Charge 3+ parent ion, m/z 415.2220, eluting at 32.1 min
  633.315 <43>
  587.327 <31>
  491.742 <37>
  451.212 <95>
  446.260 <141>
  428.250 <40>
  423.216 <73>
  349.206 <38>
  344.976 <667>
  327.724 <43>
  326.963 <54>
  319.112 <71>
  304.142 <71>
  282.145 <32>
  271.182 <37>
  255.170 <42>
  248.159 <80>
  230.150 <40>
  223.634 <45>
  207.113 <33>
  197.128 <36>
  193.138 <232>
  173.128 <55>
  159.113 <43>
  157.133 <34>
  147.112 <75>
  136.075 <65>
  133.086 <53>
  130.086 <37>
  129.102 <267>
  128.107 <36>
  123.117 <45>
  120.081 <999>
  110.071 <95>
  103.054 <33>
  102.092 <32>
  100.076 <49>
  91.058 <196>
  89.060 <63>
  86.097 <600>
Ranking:
- RM[+15.9949]FLSFPTTK	99%
Modifications: oxidation on M2
Monoisotopic mass: 1242.6431 Da
Precursor error: +0.9 ppm
Matched intensity: 56%
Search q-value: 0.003
Observed mass: 1242.644 Da
Order taken from the database: R1-M2, L4-F6
Annotated peaks: 147.112 is y1, 248.159 is y2, 349.206 is y3, 446.260 is y4, 223.634 is y4(2+), 304.142 is b2, 451.212 is b3, 129.102 is y1-18, 130.086 is y1-17, 230.150 is y2-18, 428.250 is y4-18, 587.327 is b5-64, 633.315 is b5-18, 423.216 is a3, 86.097 is imm. L/I, 120.081 is imm. F

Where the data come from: Source organism: Homo sapiens. Data were acquired on peptides that had not been treated with a protease. Acquired on Q Exactive HF.